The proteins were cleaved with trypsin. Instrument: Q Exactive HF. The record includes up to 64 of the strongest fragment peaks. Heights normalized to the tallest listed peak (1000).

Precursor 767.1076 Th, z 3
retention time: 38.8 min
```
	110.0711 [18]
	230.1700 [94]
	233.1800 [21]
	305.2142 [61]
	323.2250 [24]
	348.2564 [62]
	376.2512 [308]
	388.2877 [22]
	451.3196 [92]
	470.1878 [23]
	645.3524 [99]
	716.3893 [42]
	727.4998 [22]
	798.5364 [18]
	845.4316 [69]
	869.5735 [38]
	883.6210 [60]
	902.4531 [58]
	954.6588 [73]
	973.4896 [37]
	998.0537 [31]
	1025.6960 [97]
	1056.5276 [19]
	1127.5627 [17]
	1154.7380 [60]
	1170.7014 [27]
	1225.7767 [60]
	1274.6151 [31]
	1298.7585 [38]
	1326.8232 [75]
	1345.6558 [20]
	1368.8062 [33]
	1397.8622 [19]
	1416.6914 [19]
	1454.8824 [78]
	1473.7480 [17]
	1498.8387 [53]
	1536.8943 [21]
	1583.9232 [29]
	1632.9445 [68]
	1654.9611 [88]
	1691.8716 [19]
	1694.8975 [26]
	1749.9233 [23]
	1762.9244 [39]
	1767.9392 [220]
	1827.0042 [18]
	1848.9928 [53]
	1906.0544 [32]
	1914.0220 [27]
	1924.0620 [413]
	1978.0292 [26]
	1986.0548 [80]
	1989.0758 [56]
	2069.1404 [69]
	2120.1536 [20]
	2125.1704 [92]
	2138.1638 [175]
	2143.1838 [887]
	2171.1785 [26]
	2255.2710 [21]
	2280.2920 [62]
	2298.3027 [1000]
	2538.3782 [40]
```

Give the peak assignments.
cleaved tag = 305.2142; a1 = 348.2564; b1 = 376.2512; y1 = 451.3196; internal PGDAE = 470.1878; b4 = 645.3524; b5 = 716.3893; b6 = 845.4316; y2 = 883.6210; b7 = 902.4531; y3 = 954.6588; b8 = 973.4896; y4 = 1025.6960; b9-H2O = 1056.5276; b10-H2O = 1127.5627; y5 = 1154.7380; y6 = 1225.7767; b11 = 1274.6151; y7 = 1326.8232; b12 = 1345.6558; y8 = 1397.8622; b13 = 1416.6914; y9 = 1454.8824; y10 = 1583.9232; y11 = 1654.9611; y13 = 1827.0042; b14 = 1848.9928; y14-H2O = 1906.0544; y14 = 1924.0620

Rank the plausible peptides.
[+304.2071]-APGDAEGATAEAAK[+304.2071]K[+304.2071]
Match confidence: 0.99

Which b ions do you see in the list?
b1, b4, b5, b6, b7, b8, b11, b12, b13 and b14.

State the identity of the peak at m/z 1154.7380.
m/z 1154.7380: y5, the last 5 residues (EAAKK), charge 1+.

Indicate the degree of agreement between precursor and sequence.
The calculated value is m/z 767.1073, and the resulting error is +0.4 ppm.